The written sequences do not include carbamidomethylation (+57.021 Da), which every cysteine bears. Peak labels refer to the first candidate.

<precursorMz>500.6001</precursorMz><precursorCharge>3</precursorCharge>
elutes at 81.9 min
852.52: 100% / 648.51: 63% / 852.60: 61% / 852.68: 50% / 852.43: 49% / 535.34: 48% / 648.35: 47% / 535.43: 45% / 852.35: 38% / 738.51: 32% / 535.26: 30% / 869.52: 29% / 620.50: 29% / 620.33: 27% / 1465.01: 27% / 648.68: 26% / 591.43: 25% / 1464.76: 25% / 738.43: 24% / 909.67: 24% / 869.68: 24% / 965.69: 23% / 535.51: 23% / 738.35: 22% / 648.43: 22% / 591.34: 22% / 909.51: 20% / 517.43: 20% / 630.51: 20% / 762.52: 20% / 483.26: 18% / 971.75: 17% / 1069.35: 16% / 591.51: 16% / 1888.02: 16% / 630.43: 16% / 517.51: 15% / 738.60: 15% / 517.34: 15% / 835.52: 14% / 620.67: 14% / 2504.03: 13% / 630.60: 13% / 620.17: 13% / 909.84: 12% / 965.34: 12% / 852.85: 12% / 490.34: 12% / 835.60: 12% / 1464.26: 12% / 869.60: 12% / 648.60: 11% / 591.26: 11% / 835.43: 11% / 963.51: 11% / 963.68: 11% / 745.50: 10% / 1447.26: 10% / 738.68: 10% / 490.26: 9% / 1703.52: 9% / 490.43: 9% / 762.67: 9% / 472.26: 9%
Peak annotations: y4 = 490.34, y5 = 591.43, y6 = 738.51, y7 = 852.52, y8 = 965.69, y8(2+) = 483.26, b5 = 535.34, b6 = 648.51, b7 = 762.52, b8 = 909.67, y4-H2O = 472.26, y7-NH3 = 835.52, b5-H2O = 517.43, b6-H2O = 630.51
Assignment: GHLNILNFTDVEK
Confidence in the match: very likely, 90%
Also possible: n/a
Chemical formula: C67H106N18O21 | Calculated monoisotopic mass: 1498.7780 Da | Precursor mass error: +0.3 ppm | From protein: Phosphotransferase system, EIIC family protein (TS59_0945, A0AAE2JTM0) | Peptide ends: one end was not made by the enzyme

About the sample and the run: Species in the dataset: Mycoplasmoides genitalium G37 and Mycoplasma mycoides subsp. capri str. GM12. Stationary-phase cells grown in SP4 with maltose, PBS-washed, osmotically lysed, membranes pelleted at 36,000 x g; Rapigest, reduction/alkylation, trypsin/Lys-C digest, C18 cleanup; nanoLC C18 on Orbitrap Velos Pro, top-18 CID DDA. Digest: trypsin. Acquired on LTQ Orbitrap Velos Pro. Low-resolution MS/MS; allow 0.5 m/z on fragment masses.